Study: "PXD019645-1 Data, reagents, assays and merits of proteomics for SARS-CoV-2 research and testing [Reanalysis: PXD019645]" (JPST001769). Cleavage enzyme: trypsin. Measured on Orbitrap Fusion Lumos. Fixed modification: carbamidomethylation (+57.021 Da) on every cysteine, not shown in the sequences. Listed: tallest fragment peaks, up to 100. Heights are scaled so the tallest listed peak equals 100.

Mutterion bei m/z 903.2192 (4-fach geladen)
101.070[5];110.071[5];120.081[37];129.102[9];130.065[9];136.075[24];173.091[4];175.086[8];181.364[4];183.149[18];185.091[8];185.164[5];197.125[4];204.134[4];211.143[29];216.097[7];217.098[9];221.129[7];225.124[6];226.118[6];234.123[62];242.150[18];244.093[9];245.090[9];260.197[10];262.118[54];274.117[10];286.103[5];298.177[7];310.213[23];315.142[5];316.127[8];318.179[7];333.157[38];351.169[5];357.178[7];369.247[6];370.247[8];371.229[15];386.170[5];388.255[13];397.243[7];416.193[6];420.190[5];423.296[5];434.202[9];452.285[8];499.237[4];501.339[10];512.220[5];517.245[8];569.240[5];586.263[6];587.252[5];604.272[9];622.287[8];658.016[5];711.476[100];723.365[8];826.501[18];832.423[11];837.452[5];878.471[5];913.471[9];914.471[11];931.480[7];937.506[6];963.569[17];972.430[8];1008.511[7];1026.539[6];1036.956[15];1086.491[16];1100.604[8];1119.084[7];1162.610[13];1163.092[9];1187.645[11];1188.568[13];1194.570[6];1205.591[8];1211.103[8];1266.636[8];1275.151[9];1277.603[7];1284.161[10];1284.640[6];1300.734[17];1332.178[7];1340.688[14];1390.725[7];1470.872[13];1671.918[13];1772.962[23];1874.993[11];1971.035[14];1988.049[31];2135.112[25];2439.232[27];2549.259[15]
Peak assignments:
imm(Q) 101.070
imm(H) 110.071
imm(F) 120.081
y1-18 129.102
internal AT 173.091
internal PL-28 183.149
internal SP 185.091
internal PL 211.143
internal NT 216.097
a2 234.123
internal LQ 242.150
internal QD 244.093
b2-17 245.090
y2 260.197
b2 262.118
internal SPL 298.177
internal PLV 310.213
b3-18 315.142
b3-17 316.127
b3 333.157
internal LQD 357.178
y3-18 370.247
y3-17 371.229
y3 388.255
internal SPLV 397.243
b4-18 416.193
internal PLVL 423.296
b4 434.202
internal PLLQ 452.285
y4 501.339
b5-18 517.245
b6-18 604.272
b6 622.287
y6 711.476
y7 826.501
b8 832.423
y16-17^2 878.471
b9-18 913.471
b9-17 914.471
b9 931.480
y17^2 937.506
y8 963.569
y9 1100.604
y10 1187.645
y22-17^2 1211.103
y23-17^2 1275.151
y11 1300.734
y15 1671.918
y16 1772.962
y18-17 1971.035
y18 1988.049
y19 2135.112
y23-17 2549.259
First choice: NFATTSPLVLQDSTFNTTSNGILSHHDPLLQIK
Estimated probability: 99%
Other possibilities: -
Mods: none; Chemical formula: C160H253N43O52; Backbone bonds with an ion: 20 of 32; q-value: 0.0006; Observed mass: 3608.848 Da